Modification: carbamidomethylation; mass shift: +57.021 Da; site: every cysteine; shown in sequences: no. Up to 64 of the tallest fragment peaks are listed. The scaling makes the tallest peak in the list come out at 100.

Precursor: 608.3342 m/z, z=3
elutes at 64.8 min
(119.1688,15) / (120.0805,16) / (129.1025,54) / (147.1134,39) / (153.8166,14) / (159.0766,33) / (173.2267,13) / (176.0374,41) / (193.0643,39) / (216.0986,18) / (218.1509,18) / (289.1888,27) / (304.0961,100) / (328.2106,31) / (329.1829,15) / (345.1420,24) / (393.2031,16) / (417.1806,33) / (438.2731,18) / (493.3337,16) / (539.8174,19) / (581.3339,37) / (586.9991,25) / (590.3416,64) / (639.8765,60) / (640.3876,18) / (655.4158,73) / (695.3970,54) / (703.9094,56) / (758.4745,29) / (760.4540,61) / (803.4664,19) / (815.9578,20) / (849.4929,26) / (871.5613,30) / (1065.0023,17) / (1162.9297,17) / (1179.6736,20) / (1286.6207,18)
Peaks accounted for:
* 147.1134 = y1
* 218.1509 = y2
* 289.1888 = y3
* 655.4158 = y7
* 328.2106 = y7++
* 849.4929 = y9
* 539.8174 = y11++
* 1179.6736 = y12
* 590.3416 = y12++
* 639.8765 = y13++
* 703.9094 = y14++
* 760.4540 = y15++
* 176.0374 = b1
* 304.0961 = b2
* 417.1806 = b3
* 129.1025 = y1-H2O
* 581.3339 = y12-H2O++
* 695.3970 = y14-NH3++
* 815.9578 = y16-NH3++
* 586.9991 = parent-CH4SO+++
* 329.1829 = int QVT
* 438.2731 = int PAVVA
Candidates, best first:
- (fo)-M(ox)QLQVTTKGHPAVVAAK: 90%
Modified residues: formylation on the N-terminus and oxidation on M1 | Chemical formula: C79H135N23O24S | Theoretical neutral mass: 1821.9771 Da | Precursor error: +2.0 ppm | Matched intensity: 72% | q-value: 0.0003 | Measured neutral mass: 1821.981 Da

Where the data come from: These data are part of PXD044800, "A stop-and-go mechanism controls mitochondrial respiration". The sample originates from Saccharomyces cerevisiae. Sample conditions: material: mitochondria. Digestion: trypsin. The mass spectrometer used for acquisition was Orbitrap Exploris 480.